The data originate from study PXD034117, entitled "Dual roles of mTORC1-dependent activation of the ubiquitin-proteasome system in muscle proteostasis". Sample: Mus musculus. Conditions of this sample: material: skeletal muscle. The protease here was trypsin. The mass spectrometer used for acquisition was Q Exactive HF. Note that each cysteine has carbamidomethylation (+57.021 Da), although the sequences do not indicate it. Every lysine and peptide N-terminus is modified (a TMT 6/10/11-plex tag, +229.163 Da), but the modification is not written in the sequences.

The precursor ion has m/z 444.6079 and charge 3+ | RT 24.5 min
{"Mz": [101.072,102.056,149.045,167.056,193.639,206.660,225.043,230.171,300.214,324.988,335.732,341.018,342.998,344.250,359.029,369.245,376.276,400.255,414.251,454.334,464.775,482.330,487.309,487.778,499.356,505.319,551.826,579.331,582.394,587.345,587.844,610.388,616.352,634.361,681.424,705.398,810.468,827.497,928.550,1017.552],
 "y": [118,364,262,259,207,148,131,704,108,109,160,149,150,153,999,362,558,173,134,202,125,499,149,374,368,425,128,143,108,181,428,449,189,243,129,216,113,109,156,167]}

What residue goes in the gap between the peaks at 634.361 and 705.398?
With a residue mass of 71.037, alanine (A) matches the gap of 71.037.

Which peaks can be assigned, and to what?
376.276 (y1 +K), 505.319 (y2 +E), 634.361 (y3 +E), 705.398 (y4 +A), 193.639 (b1(2+) +R), 499.356 (b2 +L), 827.497 (b5 +QAE), 414.251 (b5(2+)), 487.309 (y2-18), 616.352 (y3-18), 482.330 (b2-17), 610.388 (b3-17), 681.424 (b4-17), 810.468 (b5-17), 101.072 (Q immonium), 102.056 (E immonium), 230.171 (whole tag)

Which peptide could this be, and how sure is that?
RLQAEEK (near certain)